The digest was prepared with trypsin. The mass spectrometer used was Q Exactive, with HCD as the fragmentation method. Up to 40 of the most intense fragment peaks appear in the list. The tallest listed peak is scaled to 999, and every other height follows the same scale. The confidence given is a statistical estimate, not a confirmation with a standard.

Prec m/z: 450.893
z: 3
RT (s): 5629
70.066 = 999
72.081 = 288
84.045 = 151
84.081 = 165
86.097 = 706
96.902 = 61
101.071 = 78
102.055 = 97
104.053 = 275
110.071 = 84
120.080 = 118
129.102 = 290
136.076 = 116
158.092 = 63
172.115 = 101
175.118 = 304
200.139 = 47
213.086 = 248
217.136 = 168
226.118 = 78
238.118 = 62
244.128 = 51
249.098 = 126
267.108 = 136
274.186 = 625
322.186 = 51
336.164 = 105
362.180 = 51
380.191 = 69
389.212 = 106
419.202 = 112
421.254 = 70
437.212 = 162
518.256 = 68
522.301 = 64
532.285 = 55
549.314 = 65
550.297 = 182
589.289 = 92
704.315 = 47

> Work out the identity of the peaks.
ion	m/z
y1 +R	175.12
y2 +V	274.19
y3 +D	389.21
y4 +E	518.26
y5 +A	589.29
y6 +D	704.32
b2 +EH	267.11
b3 +L	380.19
b4 +G	437.21
b5 +L	550.30
y1-NH3	158.09
b2-H2O	249.10
b3-H2O	362.18
b4-H2O	419.20
b5-H2O	532.29
a1	102.06
a5	522.30
internal PD	213.09
internal HLGL	421.25
imm(P)	70.07
imm(V)	72.08
imm(E-H2O)	84.05
imm(L/I)	86.10
imm(H)	110.07

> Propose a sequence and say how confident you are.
{"EHLGLPDAEDVR": 0.99}

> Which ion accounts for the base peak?
The identity of the m/z 70.066 peak is imm(P): the immonium ion of proline.

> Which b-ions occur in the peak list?
b2, b3, b4 and b5.

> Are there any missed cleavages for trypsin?
The peptide contains none.

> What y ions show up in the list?
y1, y2, y3, y4, y5 and y6.